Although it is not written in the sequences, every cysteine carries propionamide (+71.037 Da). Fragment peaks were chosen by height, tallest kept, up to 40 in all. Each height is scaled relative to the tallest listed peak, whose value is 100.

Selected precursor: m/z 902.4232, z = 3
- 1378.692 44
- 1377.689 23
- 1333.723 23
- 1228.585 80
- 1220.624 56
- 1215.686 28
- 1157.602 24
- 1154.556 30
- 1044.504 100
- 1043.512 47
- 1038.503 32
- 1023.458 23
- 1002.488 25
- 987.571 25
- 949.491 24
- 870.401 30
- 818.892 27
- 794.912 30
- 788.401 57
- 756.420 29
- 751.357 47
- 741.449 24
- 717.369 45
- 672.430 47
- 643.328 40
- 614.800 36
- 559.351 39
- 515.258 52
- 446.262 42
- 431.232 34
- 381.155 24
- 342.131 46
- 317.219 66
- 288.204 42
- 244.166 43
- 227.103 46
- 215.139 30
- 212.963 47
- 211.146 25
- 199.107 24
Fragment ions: 717.37 [y5+], 788.40 [y6+], 1002.49 [y8+], 1228.59 [y10+], 614.80 [y10++]
Peptide call: STLSVTCM[+15.9949]VTGFYPEDVAVEWQR
Confidence: 60%
Measured neutral mass: 2704.248 Da

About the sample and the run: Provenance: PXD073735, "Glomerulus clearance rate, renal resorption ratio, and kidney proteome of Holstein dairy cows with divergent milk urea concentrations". Taxonomy: Bos taurus. Sample details: strain: German Holstein; material: kidney cortex and medulla; medium: total mixed ration, 15% crude protein. The protease here was trypsin. The measurements were made on Q Exactive HF.